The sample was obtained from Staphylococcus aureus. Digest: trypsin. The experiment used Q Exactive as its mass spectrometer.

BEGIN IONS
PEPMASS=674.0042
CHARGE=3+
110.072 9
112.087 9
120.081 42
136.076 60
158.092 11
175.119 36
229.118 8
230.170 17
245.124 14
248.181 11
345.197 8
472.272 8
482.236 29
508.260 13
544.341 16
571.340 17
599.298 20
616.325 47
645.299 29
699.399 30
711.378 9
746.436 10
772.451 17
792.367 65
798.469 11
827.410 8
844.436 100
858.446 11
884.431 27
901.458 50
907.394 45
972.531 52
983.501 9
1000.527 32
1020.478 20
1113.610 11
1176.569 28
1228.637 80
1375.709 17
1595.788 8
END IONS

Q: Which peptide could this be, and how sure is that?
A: (tmt)-DRDIDGVIDFYGYSR (very strong, 99%)

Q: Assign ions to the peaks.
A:
| m/z | ion |
|---|---|
| 844.436 | b5 |
| 1228.637 | b9 |
| 792.367 | y6 |
| 136.076 | Y immonium |
| 972.531 | a7 |
| 901.458 | b6 |
| 616.325 | b3 |
| 907.394 | y7 |
| 120.081 | F immonium |
| 175.119 | y1 |
| 1000.527 | b7 |
| 645.299 | y5 |
| 482.236 | y4 |
| 1176.569 | y10 |
| 884.431 | b6-NH3 |
| 1020.478 | y8 |
| 599.298 | b3-NH3 |
| 230.170 | tag ion |
| 1375.709 | b10 |
| 245.124 | y2-NH3 |
| 158.092 | y1-NH3 |
| 1113.610 | b8 |
| 112.087 | R-NH3 immonium |
| 983.501 | b7-NH3 |
| 827.410 | b5-NH3 |
| 229.118 | int. DI |
| 1595.788 | b12 |
| 345.197 | b1 |

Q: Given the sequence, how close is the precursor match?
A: Taking 674.0040 as the calculated m/z, the error equals +0.4 ppm.

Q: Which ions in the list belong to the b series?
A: b1, b3, b5, b6, b7, b8, b9, b10 and b12.

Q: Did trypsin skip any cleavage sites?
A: Cleavage was missed after R2, for a total of 1.

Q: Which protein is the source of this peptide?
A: Alpha/beta hydrolase (ACR79_09370, A0A0D6GEC2), residues 116 to 130; number of other genes with the same peptide: 8.